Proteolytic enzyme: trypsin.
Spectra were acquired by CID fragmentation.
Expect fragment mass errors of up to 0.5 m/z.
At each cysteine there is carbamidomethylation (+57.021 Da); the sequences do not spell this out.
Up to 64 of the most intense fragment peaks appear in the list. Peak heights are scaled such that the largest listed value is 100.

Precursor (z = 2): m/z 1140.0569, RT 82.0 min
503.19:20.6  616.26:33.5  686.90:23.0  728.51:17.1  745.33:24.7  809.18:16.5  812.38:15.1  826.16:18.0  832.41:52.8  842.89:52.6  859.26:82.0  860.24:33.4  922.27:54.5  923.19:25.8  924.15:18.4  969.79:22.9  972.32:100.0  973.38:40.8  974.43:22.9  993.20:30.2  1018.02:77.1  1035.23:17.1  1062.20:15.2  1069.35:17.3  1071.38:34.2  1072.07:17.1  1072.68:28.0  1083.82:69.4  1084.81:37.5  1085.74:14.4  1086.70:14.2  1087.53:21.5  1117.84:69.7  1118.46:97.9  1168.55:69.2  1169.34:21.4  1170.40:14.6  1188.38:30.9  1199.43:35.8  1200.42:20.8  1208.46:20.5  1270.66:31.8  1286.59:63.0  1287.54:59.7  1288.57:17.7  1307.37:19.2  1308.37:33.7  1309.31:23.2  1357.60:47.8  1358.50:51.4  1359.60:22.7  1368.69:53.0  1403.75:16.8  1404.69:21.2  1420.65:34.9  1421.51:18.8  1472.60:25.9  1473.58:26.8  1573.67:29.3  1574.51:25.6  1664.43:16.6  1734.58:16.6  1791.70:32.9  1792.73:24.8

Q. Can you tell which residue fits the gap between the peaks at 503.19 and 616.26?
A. The separation is 113.07, consistent with leucine or isoleucine (L/I) at residue mass 113.08.

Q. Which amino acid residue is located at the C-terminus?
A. Lysine, symbol K.

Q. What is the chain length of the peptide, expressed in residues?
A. It has 20 residues.

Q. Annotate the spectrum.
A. y4 = 503.19; y5 = 616.26; y6 = 745.33; y7 = 859.26; y8 = 972.32; y9 = 1071.38; y10 = 1199.43; y11 = 1286.59; y12 = 1357.60; y13 = 1472.60; y14 = 1573.67; y18^2+ = 1035.23; y19^2+ = 1083.82; b8 = 922.27; b9 = 993.20; b11 = 1208.46; b12 = 1307.37; b13 = 1420.65; b10-18 = 1062.20; y7 M+1 = 860.24; b8 M+1 = 923.19; y8 M+1 = 973.38; y10 M+1 = 1200.42; y11 M+1 = 1287.54; b13 M+1 = 1421.51; y13 M+1 = 1473.58; y14 M+1 = 1574.51

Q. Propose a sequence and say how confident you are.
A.
1. LPMFGCTDASQVLNELQEVK - 99%

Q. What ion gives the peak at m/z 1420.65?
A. The peak at m/z 1420.65 belongs to b13, i.e. the first 13 residues (LPMFGCTDASQVL), charge 1+.